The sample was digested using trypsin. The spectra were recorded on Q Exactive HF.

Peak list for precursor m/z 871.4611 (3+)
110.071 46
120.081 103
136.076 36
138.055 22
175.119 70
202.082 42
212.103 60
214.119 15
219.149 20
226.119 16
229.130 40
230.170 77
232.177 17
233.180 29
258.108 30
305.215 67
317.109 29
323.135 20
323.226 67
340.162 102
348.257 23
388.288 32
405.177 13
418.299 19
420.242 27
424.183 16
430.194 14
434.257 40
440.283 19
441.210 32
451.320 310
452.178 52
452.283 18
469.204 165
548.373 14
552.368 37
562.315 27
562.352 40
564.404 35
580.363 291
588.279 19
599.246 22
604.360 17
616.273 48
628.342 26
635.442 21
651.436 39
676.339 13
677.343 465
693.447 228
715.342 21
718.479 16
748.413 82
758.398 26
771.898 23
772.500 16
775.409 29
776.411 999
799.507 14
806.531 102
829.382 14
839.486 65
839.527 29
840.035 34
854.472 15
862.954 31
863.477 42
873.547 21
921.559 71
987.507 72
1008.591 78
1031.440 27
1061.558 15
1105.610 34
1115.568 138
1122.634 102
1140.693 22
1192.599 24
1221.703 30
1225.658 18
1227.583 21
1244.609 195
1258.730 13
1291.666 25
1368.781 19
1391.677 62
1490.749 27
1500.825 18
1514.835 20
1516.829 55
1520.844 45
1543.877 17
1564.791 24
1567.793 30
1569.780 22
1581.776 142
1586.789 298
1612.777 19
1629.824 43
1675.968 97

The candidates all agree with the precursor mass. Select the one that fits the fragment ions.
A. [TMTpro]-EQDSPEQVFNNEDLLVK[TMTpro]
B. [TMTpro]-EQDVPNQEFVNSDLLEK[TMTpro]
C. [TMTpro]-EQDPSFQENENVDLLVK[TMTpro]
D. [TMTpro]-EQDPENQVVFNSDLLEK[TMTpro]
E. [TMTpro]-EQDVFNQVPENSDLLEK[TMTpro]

Answer: B, [TMTpro]-EQDVPNQEFVNSDLLEK[TMTpro].

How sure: 0.99
Peak assignments: 120.081: imm. F, 202.082: internal-NS, 212.103: internal-PN, 214.119: internal-VN, 258.108: internal-QE, 305.215: cleaved tag, 317.109: internal-NSD, 340.162: internal-PNQ, 405.177: internal-QEF, 430.194: internal-NSDL, 434.257: b1, 451.320: y1, 469.204: internal-PNQE, 562.315: b2, 562.352: y2-18, 580.363: y2, 616.273: internal-PNQEF, 677.343: b3, 693.447: y3, 715.342: internal-PNQEFV, 748.413: a4, 758.398: b4-18, 776.411: b4, 806.531: y4, 921.559: y5, 987.507: b6, 1008.591: y6, 1105.610: y7-17, 1115.568: b7, 1122.634: y7, 1221.703: y8, 1227.583: b8-17, 1244.609: b8, 1368.781: y9, 1391.677: b9, 1490.749: b10, 1586.789: b11-18